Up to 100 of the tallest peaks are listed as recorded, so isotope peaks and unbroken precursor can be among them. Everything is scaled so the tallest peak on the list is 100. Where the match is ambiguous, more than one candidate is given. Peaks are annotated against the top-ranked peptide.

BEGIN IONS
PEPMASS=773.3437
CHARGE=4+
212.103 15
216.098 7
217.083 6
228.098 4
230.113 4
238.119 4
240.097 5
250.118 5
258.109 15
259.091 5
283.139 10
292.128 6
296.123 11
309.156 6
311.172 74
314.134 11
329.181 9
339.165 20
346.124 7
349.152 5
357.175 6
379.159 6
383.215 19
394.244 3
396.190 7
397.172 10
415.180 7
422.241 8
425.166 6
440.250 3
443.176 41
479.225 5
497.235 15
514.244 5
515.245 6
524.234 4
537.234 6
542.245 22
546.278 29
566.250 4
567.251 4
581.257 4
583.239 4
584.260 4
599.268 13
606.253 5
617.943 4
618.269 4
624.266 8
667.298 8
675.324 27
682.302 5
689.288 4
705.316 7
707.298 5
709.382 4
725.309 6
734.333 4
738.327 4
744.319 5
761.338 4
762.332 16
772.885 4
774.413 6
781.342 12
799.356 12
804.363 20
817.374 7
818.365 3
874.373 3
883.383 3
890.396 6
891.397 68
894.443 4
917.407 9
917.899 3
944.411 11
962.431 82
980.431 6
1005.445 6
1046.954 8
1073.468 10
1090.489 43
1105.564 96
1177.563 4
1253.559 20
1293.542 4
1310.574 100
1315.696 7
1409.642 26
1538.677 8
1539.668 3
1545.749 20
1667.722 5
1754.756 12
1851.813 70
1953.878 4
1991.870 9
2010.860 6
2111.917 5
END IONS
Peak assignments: y3 = 383.215 | y4 = 546.278 | y5 = 675.324 | y6 = 804.363 | y7 = 891.397 | y8 = 962.431 | y9 = 1090.489 | y10 = 1253.559 | y11 = 1310.574 | y12 = 1409.642 | y13 = 1538.677 | y14 = 1667.722 | y15 = 1754.756 | y16 = 1851.813 | y16 3+ = 617.943 | y18 2+ = 1005.445 | b3 = 258.109 | b4 = 357.175 | b6 = 515.245 | b9 = 817.374 | b10 = 980.431 | y7-NH3 = 874.373 | y9-NH3 = 1073.468 | y9-NH3 2+ = 537.234 | y10-H2O 2+ = 618.269 | y11-NH3 = 1293.542 | y13-NH3 2+ = 761.338 | y16-H2O 2+ = 917.407 | y18-H2O = 1991.870 | y19-H2O 2+ = 1046.954 | b3-H2O = 240.097 | b4-H2O = 339.165 | b5-H2O = 396.190 | b6-H2O = 497.235 | b9-H2O = 799.356 | b21-NH3 = 2111.917 | a3 = 230.113 | a4 = 329.181 | int TN = 216.098 | int SE = 217.083 | int EE = 259.091 | int YQ = 292.128 | int PSE-H2O = 296.123 | int PSE = 314.134 | int SEE = 346.124 | int GYQ = 349.152 | int TNY = 379.159 | int TPSE = 415.180 | int PSEE = 443.176 | int PSEEV = 542.245 | int PSEEVG = 599.268 | y13 13C = 1539.668
Top candidate: EAGVGTSTNYTGTPSEEVGYQASEEYAHR - 0.99
Explained intensity: 66%; Backbone bonds with an ion: 20 of 28; Measured neutral mass: 3089.346 Da; Order taken from the database: E1-G3, G5-T6, S7-N9, G12-T13, A27-R29

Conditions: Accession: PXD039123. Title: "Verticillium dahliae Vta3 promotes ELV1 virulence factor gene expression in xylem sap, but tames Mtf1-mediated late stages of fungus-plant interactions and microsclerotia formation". Source species: Verticillium dahliae JR2. The study examines how the transcription factor Vta3 of the tomato wilt fungus Verticillium dahliae controls virulence genes and the regulator Mtf1. For proteomics, GFP-Trap pull-downs from the wild type, a free-GFP strain and a Vta3-GFP strain tested whether Mtf1 co-purifies with Vta3. Conditions of this sample: strain: JR2; material: mycelium; medium: potato dextrose medium; time: 5 days growth; extract: GFP-Trap pull-down eluate. Cleavage enzyme: trypsin. Source instrument: Q Exactive HF. Fragments with a clear isotope pattern were recalculated as singly charged ions.